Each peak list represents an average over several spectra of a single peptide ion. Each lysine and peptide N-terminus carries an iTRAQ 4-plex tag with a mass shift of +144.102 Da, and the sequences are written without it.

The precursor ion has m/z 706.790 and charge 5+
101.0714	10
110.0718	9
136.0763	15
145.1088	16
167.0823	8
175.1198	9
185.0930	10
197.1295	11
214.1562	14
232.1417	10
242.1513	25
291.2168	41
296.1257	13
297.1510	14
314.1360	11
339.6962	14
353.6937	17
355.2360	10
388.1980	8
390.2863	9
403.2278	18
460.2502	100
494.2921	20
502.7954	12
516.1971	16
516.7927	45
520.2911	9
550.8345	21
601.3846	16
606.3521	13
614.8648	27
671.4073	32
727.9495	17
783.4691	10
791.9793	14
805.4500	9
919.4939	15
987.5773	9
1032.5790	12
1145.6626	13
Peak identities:
  291.2168 y1
  390.2863 y2
  601.3846 y4
  987.5773 y7
  494.2921 y7++
  550.8345 y8++
  614.8648 y9++
  671.4073 y10++
  727.9495 y11++
  791.9793 y12++
  297.1510 b4++
  353.6937 b5++
  805.4500 b6
  403.2278 b6++
  919.4939 b7
  460.2502 b7++
  1032.5790 b8
  516.7927 b8++
  1145.6626 b9
  606.3521 y9-NH3++
  783.4691 y12-NH3++
  167.0823 int(PS-H2O)
  185.0930 int(PS)
  214.1562 int(IQ-CO)
  242.1513 int(IQ)
  296.1257 int(PSE-H2O)
  314.1360 int(PSE)
  355.2360 int(IQL)
  516.1971 int(PSESD)
  101.0714 imm(Q)
  110.0718 imm(H)
  145.1088 cleaved tag
Match: HSHSIVNILPSESDSSIQLLQITERPNVK
Confidence in the match: high
Calculated monoisotopic mass: 3528.9144 Da | Intensity explained: 88% | Stretches of unproven order: H1-S4, P10-I17, T23-R25, P26-N27

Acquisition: Sample: Plasmodium falciparum. Fragmentation technique: HCD.